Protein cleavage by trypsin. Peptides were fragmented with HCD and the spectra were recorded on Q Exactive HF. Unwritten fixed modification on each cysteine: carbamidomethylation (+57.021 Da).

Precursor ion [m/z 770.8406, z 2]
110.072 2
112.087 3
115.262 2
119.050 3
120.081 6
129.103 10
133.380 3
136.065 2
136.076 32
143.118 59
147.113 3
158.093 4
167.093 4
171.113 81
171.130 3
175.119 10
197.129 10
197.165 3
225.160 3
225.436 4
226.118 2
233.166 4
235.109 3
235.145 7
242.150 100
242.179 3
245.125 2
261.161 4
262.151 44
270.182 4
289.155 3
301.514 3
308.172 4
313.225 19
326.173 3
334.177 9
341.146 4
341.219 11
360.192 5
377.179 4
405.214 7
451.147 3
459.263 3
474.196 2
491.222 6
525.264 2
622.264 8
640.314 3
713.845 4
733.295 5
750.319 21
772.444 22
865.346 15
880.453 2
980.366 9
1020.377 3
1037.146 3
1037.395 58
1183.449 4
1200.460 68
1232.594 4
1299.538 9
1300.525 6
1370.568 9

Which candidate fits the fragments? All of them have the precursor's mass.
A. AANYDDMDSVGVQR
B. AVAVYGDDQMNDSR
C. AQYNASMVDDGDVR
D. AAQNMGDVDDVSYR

AVAVYGDDQMNDSR, listed as B. In terms of matched b and y ions, the counts are 2 for A, 15 for B, 1 for C and 1 for D.

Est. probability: 99%
Assigned peaks: imm(R-NH3) = 112.087, imm(Y) = 136.076, a2 = 143.118, y1-NH3 = 158.093, b2 = 171.113, y1 = 175.119, b3 = 242.150, y2-NH3 = 245.125, y2 = 262.151, internal-VAV = 270.182, a4 = 313.225, internal-AVY = 334.177, b4 = 341.219, y3 = 377.179, internal-YGDD = 451.147, y4-NH3 = 474.196, y4 = 491.222, y5 = 622.264, y6-NH3 = 733.295, y6 = 750.319, y7 = 865.346, y8 = 980.366, y9-NH3 = 1020.377, y9 = 1037.395, y10 = 1200.460, y11 = 1299.538, y12 = 1370.568